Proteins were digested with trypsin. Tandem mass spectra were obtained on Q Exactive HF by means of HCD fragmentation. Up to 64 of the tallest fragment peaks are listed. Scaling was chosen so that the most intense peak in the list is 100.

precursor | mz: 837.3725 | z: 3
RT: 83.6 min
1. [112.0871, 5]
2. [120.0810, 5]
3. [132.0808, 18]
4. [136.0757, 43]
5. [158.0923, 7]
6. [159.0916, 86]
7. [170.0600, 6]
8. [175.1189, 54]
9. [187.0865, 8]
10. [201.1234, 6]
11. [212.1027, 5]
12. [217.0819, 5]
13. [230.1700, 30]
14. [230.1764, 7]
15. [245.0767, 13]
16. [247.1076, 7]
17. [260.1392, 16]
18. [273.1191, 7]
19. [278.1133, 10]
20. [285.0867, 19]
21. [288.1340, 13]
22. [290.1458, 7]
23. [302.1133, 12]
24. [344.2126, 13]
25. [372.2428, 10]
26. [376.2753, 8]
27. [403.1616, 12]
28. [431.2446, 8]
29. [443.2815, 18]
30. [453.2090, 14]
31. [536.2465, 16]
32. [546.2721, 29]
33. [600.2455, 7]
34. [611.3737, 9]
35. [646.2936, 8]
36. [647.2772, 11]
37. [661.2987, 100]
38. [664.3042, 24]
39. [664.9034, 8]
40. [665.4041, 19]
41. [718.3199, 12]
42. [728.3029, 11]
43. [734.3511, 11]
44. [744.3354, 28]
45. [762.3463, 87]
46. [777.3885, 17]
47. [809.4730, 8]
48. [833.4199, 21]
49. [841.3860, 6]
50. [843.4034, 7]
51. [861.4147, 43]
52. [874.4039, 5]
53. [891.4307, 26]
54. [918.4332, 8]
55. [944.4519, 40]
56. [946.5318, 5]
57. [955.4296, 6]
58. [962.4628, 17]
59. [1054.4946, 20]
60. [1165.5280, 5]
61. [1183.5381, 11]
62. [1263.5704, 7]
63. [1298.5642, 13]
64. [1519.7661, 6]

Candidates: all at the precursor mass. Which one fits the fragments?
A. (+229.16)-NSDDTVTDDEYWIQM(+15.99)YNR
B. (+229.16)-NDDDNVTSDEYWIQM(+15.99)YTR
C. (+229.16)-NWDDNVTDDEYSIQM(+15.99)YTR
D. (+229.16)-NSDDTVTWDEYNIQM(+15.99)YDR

Answer D: (+229.16)-NSDDTVTWDEYNIQM(+15.99)YDR. Ion matches (b and y): 8 for A, 2 for B, 4 for C and 15 for D.

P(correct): 99%
Annotated peaks: 175.1189: y1 +R; 290.1458: y2 +D; 453.2090: y3 +Y; 600.2455: y4 +M(+15.99); 728.3029: y5 +Q; 841.3860: y6 +I; 955.4296: y7 +N; 344.2126: b1 +(+229.16)-N; 431.2446: b2 +S; 546.2721: b3 +D; 661.2987: b4 +D; 762.3463: b5 +T; 861.4147: b6 +V; 962.4628: b7 +T; 1263.5704: b9 +WD; 158.0923: y1-NH3; 273.1191: y2-NH3; 536.2465: y4-CH4SO; 664.3042: y5-CH4SO; 777.3885: y6-CH4SO; 891.4307: y7-CH4SO; 1054.4946: y8-CH4SO; 1183.5381: y9-CH4SO; 1298.5642: y10-CH4SO; 744.3354: b5-H2O; 843.4034: b6-H2O; 944.4519: b7-H2O; 734.3511: a5; 833.4199: a6; 201.1234: internal-TV; 217.0819: internal-DT; 245.0767: internal-DE; 260.1392: internal-TW-CO; 278.1133: internal-YN; 288.1340: internal-TW; 302.1133: internal-WD; 403.1616: internal-TWD; 112.0871: imm(R-NH3); 136.0757: imm(Y); 159.0916: imm(W); 230.1700: cleaved tag